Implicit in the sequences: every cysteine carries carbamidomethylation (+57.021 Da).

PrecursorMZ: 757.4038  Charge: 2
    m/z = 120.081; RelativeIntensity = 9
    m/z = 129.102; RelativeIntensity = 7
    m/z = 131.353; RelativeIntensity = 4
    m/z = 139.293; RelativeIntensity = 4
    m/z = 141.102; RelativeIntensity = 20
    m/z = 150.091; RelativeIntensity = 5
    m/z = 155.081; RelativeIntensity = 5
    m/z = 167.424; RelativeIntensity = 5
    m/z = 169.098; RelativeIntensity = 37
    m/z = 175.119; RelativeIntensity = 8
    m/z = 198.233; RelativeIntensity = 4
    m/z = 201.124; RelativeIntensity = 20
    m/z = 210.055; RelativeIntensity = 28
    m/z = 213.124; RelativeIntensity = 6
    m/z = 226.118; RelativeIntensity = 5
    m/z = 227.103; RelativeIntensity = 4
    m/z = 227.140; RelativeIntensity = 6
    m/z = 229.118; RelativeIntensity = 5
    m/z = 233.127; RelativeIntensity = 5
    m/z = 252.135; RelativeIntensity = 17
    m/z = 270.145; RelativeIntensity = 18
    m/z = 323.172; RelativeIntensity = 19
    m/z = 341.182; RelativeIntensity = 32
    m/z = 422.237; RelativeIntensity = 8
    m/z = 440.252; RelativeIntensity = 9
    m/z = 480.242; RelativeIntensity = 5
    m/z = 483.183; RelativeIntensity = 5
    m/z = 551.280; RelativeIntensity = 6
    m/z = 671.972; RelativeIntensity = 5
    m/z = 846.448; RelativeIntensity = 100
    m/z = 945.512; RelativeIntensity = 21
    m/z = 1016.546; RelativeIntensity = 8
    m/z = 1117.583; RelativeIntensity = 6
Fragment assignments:
175.119  y_1 +R
846.448  y_8
945.512  y_9 +V
1016.546  y_10 +A
1117.583  y_11 +T
229.118  b_2 +DL
480.242  b_5-18
551.280  b_6-18
201.124  a_2
141.102  internal PA-28
169.098  internal PA
227.103  internal PE
252.135  internal PAT-18
270.145  internal PAT
341.182  internal PATA
440.252  internal PATAV
120.081  immonium F
Shortlist: {"DLPATAVPEVAFAGR": "90%"}
Modifications: none; Calculated mass: 1512.7936 Da; Cleavages seen: 6 of 14; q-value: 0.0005; Protein's organism: Cupriavidus necator; Stretches of unproven order: D1-L2, P3-A4, P8-G14

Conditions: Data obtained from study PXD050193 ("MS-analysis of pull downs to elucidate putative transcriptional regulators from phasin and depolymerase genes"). The sample derives from Cupriavidus necator H16. Proteolysis was carried out with trypsin. Instrument | Q Exactive HF. The peak lists were processed by MaxQuant, which moves fragments of known charge to their 1+ m/z.